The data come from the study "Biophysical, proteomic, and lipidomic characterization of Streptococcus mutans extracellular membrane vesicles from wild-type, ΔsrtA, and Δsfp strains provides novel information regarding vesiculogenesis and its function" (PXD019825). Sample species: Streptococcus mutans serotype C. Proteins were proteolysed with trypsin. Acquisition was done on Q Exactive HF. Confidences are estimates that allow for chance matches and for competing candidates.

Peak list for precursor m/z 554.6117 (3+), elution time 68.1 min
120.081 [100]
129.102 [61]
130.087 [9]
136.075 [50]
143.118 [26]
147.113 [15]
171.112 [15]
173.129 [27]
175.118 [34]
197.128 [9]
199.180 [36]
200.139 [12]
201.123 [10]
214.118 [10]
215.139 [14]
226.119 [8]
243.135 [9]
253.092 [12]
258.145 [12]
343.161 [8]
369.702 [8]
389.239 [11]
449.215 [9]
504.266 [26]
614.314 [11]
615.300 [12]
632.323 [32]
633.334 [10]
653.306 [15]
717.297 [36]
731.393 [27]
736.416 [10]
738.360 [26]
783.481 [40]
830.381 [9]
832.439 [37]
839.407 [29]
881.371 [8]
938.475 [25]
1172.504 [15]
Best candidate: M[+15.9949]IDHFGITVQDLEK, 0.99
Modified residues: oxidation on M1 | Formula: C73H116N18O24S | Monoisotopic mass: 1660.8131 Da | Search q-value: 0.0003 | Protein: VOC domain-containing protein (SMU_1681c, Q8DSS8) | Protein positions: 1-14 | Organism: Streptococcus mutans | Order not fixed by the main ion series: M1-G6, L12-E13
Annotation: 120.081 is imm. F, 129.102 is y1-H2O, 832.439 is y7, 717.297 is b6, 632.323 is y5, 731.393 is y6, 504.266 is y4, 147.113 is y1, 653.306 is b6-CH4SO, 615.300 is y5-NH3, 258.145 is y2-H2O, 389.239 is y3, 614.314 is y5-H2O, 449.215 is b4-CH4SO, 830.381 is b7, 197.128 is b2-CH4SO, 130.087 is y1-NH3, 343.161 is internal-VQD